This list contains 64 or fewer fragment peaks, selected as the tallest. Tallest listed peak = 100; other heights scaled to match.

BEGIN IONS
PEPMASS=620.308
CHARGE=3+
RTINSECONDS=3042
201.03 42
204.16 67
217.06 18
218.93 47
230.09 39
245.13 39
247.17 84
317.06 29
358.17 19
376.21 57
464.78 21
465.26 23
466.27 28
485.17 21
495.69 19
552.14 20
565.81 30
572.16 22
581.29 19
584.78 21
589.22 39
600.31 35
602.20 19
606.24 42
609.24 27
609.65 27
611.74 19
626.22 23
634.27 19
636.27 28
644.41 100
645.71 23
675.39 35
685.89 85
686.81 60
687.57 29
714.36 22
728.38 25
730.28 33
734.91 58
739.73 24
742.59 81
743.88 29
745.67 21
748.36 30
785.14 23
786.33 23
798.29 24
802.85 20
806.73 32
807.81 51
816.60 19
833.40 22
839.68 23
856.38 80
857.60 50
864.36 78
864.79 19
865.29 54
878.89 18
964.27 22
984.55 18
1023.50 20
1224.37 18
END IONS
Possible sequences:
1. MDEIGDITKPDPETLGK | 99%
Modified residues: none | Formula: C79H131N19O30S | Backbone bonds with an ion: 9 of 16 | Neutral mass: 1857.902 Da
Peak annotations:
y2 204.16
b2 247.17
b3-H2O 358.17
b3 376.21
y11²⁺ 600.31
y6 644.41
y13²⁺ 685.89
y14²⁺ 742.59
y15²⁺ 806.73
y8 856.38
y16²⁺ 864.36
y9 984.55

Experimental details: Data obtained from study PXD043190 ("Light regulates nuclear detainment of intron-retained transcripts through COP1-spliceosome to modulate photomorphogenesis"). The sample was prepared from Arabidopsis thaliana. Sample conditions: genotype: DCS5 overexpression (YFP tag); treatment: immunoprecipitation bait DCS5 (YFP tag). Enzymatic digestion was performed using trypsin. Instrument = Orbitrap Fusion; fragmentation = HCD. Fragments were measured at unit resolution, so match them within 0.5 m/z.